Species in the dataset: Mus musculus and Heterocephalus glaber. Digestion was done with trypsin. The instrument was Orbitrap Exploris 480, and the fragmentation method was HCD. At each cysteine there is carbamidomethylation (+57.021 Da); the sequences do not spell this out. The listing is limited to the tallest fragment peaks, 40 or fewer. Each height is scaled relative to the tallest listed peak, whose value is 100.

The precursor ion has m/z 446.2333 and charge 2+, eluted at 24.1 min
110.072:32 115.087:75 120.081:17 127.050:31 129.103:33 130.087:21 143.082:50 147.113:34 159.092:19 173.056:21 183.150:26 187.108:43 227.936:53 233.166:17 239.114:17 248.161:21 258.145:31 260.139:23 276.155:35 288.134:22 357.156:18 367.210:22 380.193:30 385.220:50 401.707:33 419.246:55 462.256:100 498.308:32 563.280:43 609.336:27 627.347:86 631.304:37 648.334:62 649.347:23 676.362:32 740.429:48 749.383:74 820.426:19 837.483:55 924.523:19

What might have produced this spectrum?
AATWSVEK
Chance of being right: 99%

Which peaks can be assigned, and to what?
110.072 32 unknown
115.087 75 a2
120.081 17 unknown
127.050 31 unknown
129.103 33 y1-H2O
130.087 21 y1-NH3
143.082 50 b2
147.113 34 y1
159.092 19 imm. W
173.056 21 unknown
183.150 26 unknown
187.108 43 unknown
227.936 53 unknown
233.166 17 unknown
239.114 17 unknown
248.161 21 unknown
258.145 31 y2-H2O
260.139 23 unknown
276.155 35 y2
288.134 22 unknown
357.156 18 unknown
367.210 22 unknown
380.193 30 unknown
385.220 50 unknown
401.707 33 y7-H2O^2
419.246 55 unknown
462.256 100 y4
498.308 32 unknown
563.280 43 unknown
609.336 27 unknown
627.347 86 unknown
631.304 37 y5-NH3
648.334 62 y5
649.347 23 unknown
676.362 32 unknown
740.429 48 unknown
749.383 74 y6
820.426 19 y7
837.483 55 unknown
924.523 19 unknown
Likely interfering peptide: GDNQSPIELHTK [z=3] - b2 173.056, y2 248.161, y3 385.220, y5 627.347, y6 740.429, y7 837.483